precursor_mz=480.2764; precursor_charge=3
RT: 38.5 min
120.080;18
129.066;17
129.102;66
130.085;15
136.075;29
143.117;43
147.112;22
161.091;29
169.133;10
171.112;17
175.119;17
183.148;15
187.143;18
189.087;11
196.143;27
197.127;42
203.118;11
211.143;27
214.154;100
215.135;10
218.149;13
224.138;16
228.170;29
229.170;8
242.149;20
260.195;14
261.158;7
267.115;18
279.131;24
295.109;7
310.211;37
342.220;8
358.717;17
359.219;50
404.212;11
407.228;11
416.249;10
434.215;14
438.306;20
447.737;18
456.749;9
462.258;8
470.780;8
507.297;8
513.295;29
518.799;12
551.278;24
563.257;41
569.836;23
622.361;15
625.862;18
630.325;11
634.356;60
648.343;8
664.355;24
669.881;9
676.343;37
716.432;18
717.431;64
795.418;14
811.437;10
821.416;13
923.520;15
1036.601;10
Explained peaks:
- y1, 147.112
- y2, 260.195
- y7, 795.418
- y8, 923.520
- y8^2, 462.258
- y9, 1036.601
- y9^2, 518.799
- y11^2, 625.862
- b2, 189.087
- y1-18, 129.102
- y1-17, 130.085
- a2, 161.091
- imm Y, 136.075
Call: TSTILKDYSAVIK - 0.90
Calculated mass: 1437.8079 Da; Precursor error: -0.4 ppm; Share of listed intensity explained: 19%; Cleavages seen: 6 of 12; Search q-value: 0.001; Protein's organism: Caenorhabditis elegans; Observed mass: 1437.807 Da

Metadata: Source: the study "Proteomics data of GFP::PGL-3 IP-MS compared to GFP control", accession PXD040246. This sample is of Caenorhabditis elegans origin. Recorded for this sample: material: embryos; treatment: heat stress (26 °C); extract: GFP-Trap immunoprecipitation. The peptides result from digestion with trypsin. Spectra were recorded on Orbitrap Exploris 480 using HCD fragmentation.